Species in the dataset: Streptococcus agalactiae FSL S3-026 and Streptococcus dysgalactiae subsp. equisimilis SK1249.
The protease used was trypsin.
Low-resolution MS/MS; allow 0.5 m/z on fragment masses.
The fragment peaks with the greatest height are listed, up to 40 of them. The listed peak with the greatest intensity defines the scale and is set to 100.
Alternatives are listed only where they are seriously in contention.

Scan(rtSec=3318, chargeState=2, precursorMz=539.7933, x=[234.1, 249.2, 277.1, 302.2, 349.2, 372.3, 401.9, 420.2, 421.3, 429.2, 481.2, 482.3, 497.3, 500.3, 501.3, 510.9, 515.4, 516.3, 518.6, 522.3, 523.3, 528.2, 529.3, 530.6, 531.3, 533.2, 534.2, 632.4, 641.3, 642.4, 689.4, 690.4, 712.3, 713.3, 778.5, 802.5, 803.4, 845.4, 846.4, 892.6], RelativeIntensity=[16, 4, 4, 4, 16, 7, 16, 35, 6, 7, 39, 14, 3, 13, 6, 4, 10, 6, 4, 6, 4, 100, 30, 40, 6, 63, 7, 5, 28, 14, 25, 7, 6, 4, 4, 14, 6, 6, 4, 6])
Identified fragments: {"y2 +SK": 234.1, "y3 +D": 349.2, "y4 +A": 420.2, "y5 +I": 533.2, "y6 +V": 632.4, "y7 +G": 689.4, "y8 +L": 802.5, "y8^2": 401.9, "b2 +EF": 277.1, "b8": 845.4, "y5-H2O": 515.4, "b3-H2O": 372.3, "b4-H2O": 429.2, "b5-H2O": 528.2, "b6-H2O": 641.3, "b7-H2O": 712.3, "a2": 249.2, "prec-H2O^2": 530.6, "y4+i": 421.3, "b5-H2O+i": 529.3, "y5+i": 534.2, "b6-H2O+i": 642.4, "y7+i": 690.4, "b7-H2O+i": 713.3, "y8+i": 803.4}
Top hit: EFLGVIADSK (confident, 99%)
Share of listed intensity explained: 79% | Backbone bonds with an ion: 7 of 9 | Protein: Nisin immunity protein (nsuI, A0A2X2LHC1) | Residues: 169-178